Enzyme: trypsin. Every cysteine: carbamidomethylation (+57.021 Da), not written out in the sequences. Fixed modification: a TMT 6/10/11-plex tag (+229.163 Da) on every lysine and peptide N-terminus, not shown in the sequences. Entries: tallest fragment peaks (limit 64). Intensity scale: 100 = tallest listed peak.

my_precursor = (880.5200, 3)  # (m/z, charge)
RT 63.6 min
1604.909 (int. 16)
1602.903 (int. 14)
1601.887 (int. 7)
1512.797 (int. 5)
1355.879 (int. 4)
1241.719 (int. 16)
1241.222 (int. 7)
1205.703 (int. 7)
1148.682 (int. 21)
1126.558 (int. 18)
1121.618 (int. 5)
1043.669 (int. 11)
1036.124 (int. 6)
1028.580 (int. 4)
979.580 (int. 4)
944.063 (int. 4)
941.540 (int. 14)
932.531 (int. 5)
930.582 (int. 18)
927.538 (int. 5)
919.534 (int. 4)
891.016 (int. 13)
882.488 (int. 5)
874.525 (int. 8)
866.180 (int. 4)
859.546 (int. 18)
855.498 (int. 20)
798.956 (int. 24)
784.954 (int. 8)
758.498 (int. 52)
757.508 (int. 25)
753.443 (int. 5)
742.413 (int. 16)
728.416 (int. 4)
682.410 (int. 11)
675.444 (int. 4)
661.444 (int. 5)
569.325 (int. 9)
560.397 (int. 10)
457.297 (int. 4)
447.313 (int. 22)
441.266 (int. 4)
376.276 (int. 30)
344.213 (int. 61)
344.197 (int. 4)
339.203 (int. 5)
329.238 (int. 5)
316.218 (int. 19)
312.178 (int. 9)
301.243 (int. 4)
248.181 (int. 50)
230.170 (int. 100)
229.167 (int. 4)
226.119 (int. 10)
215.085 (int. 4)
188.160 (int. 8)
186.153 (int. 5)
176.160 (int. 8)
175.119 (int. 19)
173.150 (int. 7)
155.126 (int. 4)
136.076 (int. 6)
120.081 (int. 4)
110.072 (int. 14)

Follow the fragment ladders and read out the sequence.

The precursor at m/z 880.5200, charge 3+, has a neutral mass of 2638.538 Da.

We read the y series from the C-terminus, starting from water plus a proton (19.018):
y1 376.276: +357.258 = K(+229.16)
y2 447.313: +71.037 = A
y3 560.397: +113.084 = L/I
y4 661.444: +101.047 = T
y5 758.498: +97.054 = P
y6 859.546: +101.048 = T
y7 930.582: +71.036 = A
y8 1043.669: +113.087 = L/I
Step from the last y ion to MH+: 1595.88 = residues left unassigned

b ladder as read from the N-terminus, with a proton (1.007) as the base:
b1 344.213: +343.206 = N with the terminal +229.16
b2 441.266: +97.053 = P
b3 569.325: +128.059 = Q
b4 682.410: +113.085 = L/I
b5 753.443: +71.033 = A
b6 882.488: +129.045 = E
b8 1126.558: +244.070 = possibly D + E, or M(+15.99) + P

Across the two ladders, b 1126.558 to the complement of y 1043.669: 470.33 = possibly K(+229.16) + L/I

Partial sequence: NPQLAE[gap 244.070][gap 470.33]LATPTLAK. Each L may be isoleucine.

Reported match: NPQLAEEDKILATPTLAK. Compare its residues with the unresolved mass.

244.070 Da is ED, whose residues add up to 244.070.
470.33 Da is K[+229.1629]I, whose residues add up to 470.342.
Calculated mass 2638.551 Da; observed 2638.538 Da.

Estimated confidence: high
Peak assignments:
| m/z | ion |
|---|---|
| 226.12 | internal PQ |
| 230.17 | intact tag |
| 316.22 | a1 |
| 339.20 | internal PQL |
| 344.21 | b1 |
| 376.28 | y1 |
| 441.27 | b2 |
| 447.31 | y2 |
| 560.40 | y3 |
| 569.33 | b3 |
| 661.44 | y4 |
| 682.41 | b4 |
| 742.41 | b9²⁺ |
| 753.44 | b5 |
| 757.51 | y10²⁺ |
| 758.50 | y5 |
| 798.96 | b10²⁺ |
| 855.50 | b11²⁺ |
| 859.55 | y6 |
| 874.53 | parent-H2O³⁺ |
| 882.49 | b6 |
| 891.02 | b12²⁺ |
| 930.58 | y7 |
| 932.53 | b13-H2O²⁺ |
| 941.54 | b13²⁺ |
| 944.06 | y13²⁺ |
| 979.58 | y14²⁺ |
| 1036.12 | y15²⁺ |
| 1043.67 | y8 |
| 1126.56 | b8 |
| 1148.68 | y17²⁺ |